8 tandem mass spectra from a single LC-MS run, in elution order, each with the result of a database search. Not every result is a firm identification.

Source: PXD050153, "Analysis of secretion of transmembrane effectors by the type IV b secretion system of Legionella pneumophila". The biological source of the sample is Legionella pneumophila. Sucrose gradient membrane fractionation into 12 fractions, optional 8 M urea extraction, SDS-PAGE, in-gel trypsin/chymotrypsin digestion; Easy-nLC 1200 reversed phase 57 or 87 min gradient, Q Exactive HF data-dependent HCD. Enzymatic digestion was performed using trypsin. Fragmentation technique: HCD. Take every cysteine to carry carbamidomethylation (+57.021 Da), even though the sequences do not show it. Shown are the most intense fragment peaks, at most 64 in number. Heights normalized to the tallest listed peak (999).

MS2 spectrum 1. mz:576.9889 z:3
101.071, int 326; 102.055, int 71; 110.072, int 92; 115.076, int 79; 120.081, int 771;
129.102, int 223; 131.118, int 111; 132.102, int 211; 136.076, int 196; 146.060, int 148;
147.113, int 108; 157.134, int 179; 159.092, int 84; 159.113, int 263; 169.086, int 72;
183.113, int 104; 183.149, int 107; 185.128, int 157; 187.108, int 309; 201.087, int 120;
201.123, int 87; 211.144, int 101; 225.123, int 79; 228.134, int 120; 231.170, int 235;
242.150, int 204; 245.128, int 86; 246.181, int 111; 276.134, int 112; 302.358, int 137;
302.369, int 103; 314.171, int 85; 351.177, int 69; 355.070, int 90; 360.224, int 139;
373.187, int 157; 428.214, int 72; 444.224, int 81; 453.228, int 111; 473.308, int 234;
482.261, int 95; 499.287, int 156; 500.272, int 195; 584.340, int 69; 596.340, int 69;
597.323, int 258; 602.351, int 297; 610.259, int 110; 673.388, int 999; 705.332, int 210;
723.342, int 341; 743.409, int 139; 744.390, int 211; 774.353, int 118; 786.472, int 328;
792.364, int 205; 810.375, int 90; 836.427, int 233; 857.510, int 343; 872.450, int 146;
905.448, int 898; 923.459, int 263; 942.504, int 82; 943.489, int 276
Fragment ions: y1 147.113, y2 246.181, y3 360.224, y4 473.308, y5 602.351, y6 673.388, y7 786.472, y8 857.510, y13²⁺ 744.390, b4 499.287, b5 596.340, b6 743.409, b7 872.450, b8 943.489, y1-H2O 129.102, y5-H2O 584.340, b4-NH3 482.261, b7-NH3²⁺ 428.214, internal Q[Deamidated]AI 314.171, immonium Q 101.071, immonium E 102.055, immonium F 120.081
Candidate sequences:
- KIQEPFQ[Deamidated]AIAELNVK - 75%
- KIQ[Deamidated]EPFQAIAELNVK - 25%

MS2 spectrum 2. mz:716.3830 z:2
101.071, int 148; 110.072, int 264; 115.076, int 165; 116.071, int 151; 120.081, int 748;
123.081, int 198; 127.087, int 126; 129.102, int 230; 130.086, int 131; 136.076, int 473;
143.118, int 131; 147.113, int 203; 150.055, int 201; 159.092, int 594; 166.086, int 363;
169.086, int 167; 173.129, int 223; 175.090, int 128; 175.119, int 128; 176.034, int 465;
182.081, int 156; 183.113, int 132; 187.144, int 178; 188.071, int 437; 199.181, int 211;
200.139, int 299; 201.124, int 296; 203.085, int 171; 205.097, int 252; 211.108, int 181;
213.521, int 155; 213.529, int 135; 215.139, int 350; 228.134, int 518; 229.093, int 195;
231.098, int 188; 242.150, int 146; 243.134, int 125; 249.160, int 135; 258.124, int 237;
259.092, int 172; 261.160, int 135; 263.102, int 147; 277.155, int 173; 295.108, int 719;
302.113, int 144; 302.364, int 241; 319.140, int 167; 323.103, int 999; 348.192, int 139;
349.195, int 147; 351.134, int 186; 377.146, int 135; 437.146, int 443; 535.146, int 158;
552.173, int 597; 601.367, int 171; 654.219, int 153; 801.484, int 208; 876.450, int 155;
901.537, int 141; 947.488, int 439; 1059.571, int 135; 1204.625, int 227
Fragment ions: y1 147.113, y7 876.450, y8 947.488, y11 1204.625, b2 228.134, y1-H2O 129.102, y1-NH3 130.086, b2-NH3 211.108, a2 200.139
Candidate sequences:
- INSGIANMEELLK - 75%
- other - 25%

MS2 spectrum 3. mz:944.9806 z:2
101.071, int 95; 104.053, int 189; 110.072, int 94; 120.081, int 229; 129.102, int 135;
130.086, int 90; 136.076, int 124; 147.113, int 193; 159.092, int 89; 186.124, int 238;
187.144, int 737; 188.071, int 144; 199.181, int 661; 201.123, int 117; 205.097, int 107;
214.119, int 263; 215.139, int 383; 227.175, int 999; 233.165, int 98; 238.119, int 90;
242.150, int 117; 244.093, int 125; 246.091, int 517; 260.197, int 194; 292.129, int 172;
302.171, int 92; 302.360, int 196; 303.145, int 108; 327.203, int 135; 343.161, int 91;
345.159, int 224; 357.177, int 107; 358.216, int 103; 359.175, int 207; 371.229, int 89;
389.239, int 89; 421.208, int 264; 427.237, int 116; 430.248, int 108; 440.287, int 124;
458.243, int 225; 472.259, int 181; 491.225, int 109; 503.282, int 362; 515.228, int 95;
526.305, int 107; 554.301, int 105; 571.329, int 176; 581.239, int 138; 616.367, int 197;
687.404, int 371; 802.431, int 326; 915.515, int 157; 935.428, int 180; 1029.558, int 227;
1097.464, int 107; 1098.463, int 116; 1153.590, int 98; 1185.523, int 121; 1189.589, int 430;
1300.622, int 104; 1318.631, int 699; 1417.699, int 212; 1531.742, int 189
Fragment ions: y1 147.113, y2 260.197, y3 389.239, y4 503.282, y5 616.367, y6 687.404, y7 802.431, y8 915.515, y9 1029.558, y10 1189.589, y11 1318.631, y12 1417.699, y13 1531.742, b2 227.175, b3 358.216, b4 472.259, b5 571.329, y1-H2O 129.102, y1-NH3 130.086, y3-H2O 371.229, y11-H2O 1300.622, b5-NH3 554.301, b10-NH3 1185.523, a2 199.181, internal NV-CO 186.124, internal NV 214.119, internal NE 244.093, internal MN 246.091, internal NVE 343.161, internal MNV 345.159, internal LNE 357.177, internal LMN 359.175, internal LMNV 458.243, immonium M 104.053
Candidate sequences:
- ILMNVECNLDALNEIK - 99%
PTMs: only the fixed ones | Formula: C80H137N21O27S2 | Calculated mass: 1887.9434 Da | Specificity: one end was not made by the enzyme

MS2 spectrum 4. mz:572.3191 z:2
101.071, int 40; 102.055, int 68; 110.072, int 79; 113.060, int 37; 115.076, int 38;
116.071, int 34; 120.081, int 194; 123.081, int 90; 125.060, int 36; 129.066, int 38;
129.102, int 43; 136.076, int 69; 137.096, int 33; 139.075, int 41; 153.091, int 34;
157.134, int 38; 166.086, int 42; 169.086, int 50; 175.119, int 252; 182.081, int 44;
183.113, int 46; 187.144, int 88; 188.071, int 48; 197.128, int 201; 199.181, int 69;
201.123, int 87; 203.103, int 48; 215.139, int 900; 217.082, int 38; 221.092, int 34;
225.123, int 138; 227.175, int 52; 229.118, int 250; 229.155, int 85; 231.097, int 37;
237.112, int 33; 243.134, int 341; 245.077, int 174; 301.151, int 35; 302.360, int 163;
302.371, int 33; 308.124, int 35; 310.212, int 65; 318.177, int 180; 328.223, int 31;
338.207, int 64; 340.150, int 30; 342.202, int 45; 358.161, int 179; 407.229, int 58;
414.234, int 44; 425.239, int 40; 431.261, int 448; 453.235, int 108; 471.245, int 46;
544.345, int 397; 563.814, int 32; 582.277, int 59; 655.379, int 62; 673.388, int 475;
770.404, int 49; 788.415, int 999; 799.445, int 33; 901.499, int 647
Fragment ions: y1 175.119, y2 318.177, y3 431.261, y4 544.345, y5 673.388, y6 788.415, y7 901.499, b2 243.134, b4 471.245, y2-NH3 301.151, y3-NH3 414.234, y5-H2O 655.379, y6-H2O 770.404, b2-H2O 225.123, b3-H2O 338.207, b4-H2O 453.235, b5-H2O 582.277, a1 102.055, a2 215.139, a3 328.223, internal LL-CO 199.181, internal LD-CO 201.123, internal DE-CO 217.082, internal LL 227.175, internal LD 229.118, internal DE 245.077, internal LDE-H2O 340.150, internal LLD 342.202, internal LDE 358.161
Candidate sequences:
- ELLDEILE[Methyl]R - 90%
PTMs: methylation on E8 | Formula: C50H86N12O18 | Calculated mass: 1142.6183 Da

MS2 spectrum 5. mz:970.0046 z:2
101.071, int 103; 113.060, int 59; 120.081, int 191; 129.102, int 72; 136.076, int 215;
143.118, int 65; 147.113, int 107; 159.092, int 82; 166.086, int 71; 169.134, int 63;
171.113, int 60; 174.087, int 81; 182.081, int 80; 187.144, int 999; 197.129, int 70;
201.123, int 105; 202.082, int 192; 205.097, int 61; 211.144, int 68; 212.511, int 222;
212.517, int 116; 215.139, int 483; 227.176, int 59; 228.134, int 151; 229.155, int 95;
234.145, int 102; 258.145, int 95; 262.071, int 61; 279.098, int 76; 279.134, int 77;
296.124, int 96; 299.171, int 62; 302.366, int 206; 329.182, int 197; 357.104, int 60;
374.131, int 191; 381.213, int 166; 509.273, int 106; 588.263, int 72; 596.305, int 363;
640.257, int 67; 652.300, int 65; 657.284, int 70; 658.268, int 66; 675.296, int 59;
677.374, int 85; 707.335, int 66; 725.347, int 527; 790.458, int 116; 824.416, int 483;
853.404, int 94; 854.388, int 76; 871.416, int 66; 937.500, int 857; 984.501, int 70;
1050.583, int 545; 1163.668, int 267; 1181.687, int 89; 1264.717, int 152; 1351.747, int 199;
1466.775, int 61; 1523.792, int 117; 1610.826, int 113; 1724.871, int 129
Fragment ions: y1 147.113, y2 234.145, y3 381.213, y4 509.273, y5 596.305, y6 725.347, y7 824.416, y8 937.500, y9 1050.583, y10 1163.668, y11 1264.717, y12 1351.747, y13 1466.775, y14 1523.792, y15 1610.826, y16 1724.871, b2 215.139, b3 329.182, b6 588.263, b7 675.296, y1-H2O 129.102, y6-H2O 707.335, b2-H2O 197.129, b7-H2O 657.284, b7-NH3 658.268, b9-H2O 871.416, b10-H2O 984.501, a2 187.144, internal NS-CO 174.087, internal NS 202.082, internal LI 227.176, internal IN 228.134, internal NSGD 374.131, immonium Q 101.071, immonium F 120.081
Candidate sequences:
- TINSGDSTLILVESQFSK - 99%
PTMs: none | Formula: C84H139N21O31 | Calculated mass: 1937.9946 Da | Specificity: one end was not made by the enzyme

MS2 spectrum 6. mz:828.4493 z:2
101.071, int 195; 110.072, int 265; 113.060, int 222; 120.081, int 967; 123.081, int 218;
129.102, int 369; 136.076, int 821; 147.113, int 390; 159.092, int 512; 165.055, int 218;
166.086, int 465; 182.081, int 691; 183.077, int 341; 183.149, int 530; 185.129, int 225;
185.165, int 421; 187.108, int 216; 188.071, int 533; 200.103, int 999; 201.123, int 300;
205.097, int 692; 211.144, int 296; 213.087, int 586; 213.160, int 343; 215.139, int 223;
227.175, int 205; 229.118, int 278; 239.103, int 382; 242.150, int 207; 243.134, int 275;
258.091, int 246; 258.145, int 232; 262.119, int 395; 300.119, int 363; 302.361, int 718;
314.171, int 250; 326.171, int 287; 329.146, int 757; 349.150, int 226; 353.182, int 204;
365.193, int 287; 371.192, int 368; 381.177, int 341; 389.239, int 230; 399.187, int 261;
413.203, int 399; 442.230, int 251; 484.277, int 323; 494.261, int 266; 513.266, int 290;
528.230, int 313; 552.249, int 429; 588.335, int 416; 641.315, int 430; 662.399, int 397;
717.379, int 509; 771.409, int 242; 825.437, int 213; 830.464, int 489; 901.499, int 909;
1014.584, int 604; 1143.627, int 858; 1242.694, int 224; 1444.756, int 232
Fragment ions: y1 147.113, y3 389.239, y5 588.335, y6 717.379, y7 830.464, y8 901.499, y9 1014.584, y10 1143.627, y11 1242.694, y13 1444.756, y14²⁺ 771.409, b2 211.144, b3 326.171, b4 413.203, b6 641.315, b8 825.437, y1-H2O 129.102, y2-H2O 258.145, b5-H2O 494.261, a2 183.149, internal PDS 300.119, internal ELA 314.171, internal EAQ 329.146, internal QLE-H2O 353.182, internal QLE 371.192, internal PDSV 399.187, internal IEAQ 442.230, internal PDSVE 528.230, immonium Q 101.071
Candidate sequences:
- LPDSVELAIEAQLEK with an M+1 precursor - 99%
PTMs: none | Formula: C73H123N17O26 | Calculated mass: 1653.8825 Da

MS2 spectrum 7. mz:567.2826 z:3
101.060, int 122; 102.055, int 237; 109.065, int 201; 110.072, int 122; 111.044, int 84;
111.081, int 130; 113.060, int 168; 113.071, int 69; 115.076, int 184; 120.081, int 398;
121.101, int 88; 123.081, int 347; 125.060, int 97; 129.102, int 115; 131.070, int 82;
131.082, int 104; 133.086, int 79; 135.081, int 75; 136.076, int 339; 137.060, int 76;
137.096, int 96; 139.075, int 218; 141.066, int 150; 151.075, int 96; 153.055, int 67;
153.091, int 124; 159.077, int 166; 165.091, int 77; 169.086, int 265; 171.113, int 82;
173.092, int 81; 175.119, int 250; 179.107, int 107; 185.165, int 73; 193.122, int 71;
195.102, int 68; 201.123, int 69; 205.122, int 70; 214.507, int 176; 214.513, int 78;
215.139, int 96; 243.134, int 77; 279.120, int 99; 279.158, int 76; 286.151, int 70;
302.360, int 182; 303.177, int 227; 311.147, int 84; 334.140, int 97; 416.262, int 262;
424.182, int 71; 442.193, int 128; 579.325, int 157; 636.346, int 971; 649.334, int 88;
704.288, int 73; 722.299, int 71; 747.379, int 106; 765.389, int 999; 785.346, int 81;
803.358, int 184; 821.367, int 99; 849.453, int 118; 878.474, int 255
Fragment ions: y1 175.119, y2 303.177, y3 416.262, y4 579.325, y5 636.346, y6 765.389, y7 878.474, b2 159.077, b7 722.299, b8 821.367, y2-NH3 286.151, y6-H2O 747.379, b2-H2O 141.066, b5-H2O 442.193, b7-H2O 704.288, b8-H2O 803.358, a2 131.082, internal TA 173.092, internal IE-CO 215.139, internal IE 243.134, internal AFD 334.140, immonium E 102.055, immonium F 120.081, immonium Y 136.076
Candidate sequences:
- GTETAFDVIEGYIQR with an M+1 precursor - 99%
PTMs: none | Formula: C75H115N19O26 | Calculated mass: 1697.8261 Da

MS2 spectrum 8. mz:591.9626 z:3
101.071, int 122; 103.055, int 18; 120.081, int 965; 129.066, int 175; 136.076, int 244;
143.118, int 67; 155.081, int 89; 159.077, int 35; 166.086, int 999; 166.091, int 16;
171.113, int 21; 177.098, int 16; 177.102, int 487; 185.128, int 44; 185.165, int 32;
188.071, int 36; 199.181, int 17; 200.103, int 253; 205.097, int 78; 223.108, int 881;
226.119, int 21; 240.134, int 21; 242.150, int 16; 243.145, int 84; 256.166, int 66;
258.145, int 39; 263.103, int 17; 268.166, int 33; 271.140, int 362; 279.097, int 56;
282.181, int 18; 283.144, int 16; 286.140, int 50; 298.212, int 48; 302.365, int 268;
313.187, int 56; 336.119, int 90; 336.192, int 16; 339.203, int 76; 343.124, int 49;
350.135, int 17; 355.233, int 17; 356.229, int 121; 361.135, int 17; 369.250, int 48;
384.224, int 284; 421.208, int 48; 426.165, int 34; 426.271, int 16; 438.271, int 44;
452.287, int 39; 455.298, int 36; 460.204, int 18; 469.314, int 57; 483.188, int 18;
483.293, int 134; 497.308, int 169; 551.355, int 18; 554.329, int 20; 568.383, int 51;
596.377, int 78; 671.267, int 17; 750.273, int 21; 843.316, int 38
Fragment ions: y1 166.086, y2 223.108, y3 336.192, b2 129.066, b3 200.103, b4 271.140, b5 384.224, b6 497.308, b7 596.377, y2-H2O 205.097, a2 101.071, a4 243.145, a5 356.229, a6 469.314, a7 568.383, internal GI-CO 143.118, internal GT 159.077, internal GI 171.113, internal AI 185.128, internal VGT-H2O 240.134, internal AAI 256.166, internal VGT 258.145, internal DF 263.103, internal YD 279.097, internal DGI 286.140, internal AIL 298.212, internal YDG 336.119, internal SDF 350.135, internal GTSD 361.135, internal AAIL 369.250, internal DFY 426.165, internal FYDG 483.188, immonium F 120.081, immonium Y 136.076
Candidate sequences:
- GAAAILVGTSDFYDGIGF - 99%
PTMs: none | Formula: C82H120N18O26 | Calculated mass: 1772.8621 Da | Specificity: one end was not made by the enzyme